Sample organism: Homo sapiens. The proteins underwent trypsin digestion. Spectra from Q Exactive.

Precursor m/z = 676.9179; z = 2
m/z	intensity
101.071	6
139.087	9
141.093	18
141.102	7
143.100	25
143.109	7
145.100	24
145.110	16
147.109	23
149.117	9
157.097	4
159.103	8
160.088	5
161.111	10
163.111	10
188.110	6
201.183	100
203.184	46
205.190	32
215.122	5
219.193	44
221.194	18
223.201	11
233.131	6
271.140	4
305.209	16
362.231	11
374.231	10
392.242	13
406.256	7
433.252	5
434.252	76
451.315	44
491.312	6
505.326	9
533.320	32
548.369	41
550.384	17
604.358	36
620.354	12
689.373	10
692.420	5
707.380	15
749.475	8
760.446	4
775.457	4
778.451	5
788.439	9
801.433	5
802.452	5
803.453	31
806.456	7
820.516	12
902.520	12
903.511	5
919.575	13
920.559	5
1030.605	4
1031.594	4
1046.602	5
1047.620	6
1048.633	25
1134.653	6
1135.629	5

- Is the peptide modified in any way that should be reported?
  The answer is yes: an iTRAQ 8-plex tag on the N-terminus and an iTRAQ 8-plex tag on K7.

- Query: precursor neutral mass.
  It is 1351.821 Da, since (m/z − 1.00728) × 2 gives that value.

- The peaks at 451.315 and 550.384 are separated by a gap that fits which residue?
  Gap 99.069: valine (V), residue mass 99.068.

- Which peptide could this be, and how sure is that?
  [iTRAQ8plex]-EVAAQVK[iTRAQ8plex]
Probability correct: 90%

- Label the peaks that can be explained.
  - imm Q, 101.07
- internal-AAQ, 271.14
- intact tag, 305.21
- a1, 406.26
- b1, 434.25
- y1, 451.32
- a2, 505.33
- b2, 533.32
- y2, 550.38
- b3, 604.36
- y4, 749.48
- a5, 775.46
- b5, 803.45
- y5, 820.52
- b6, 902.52
- y6, 919.58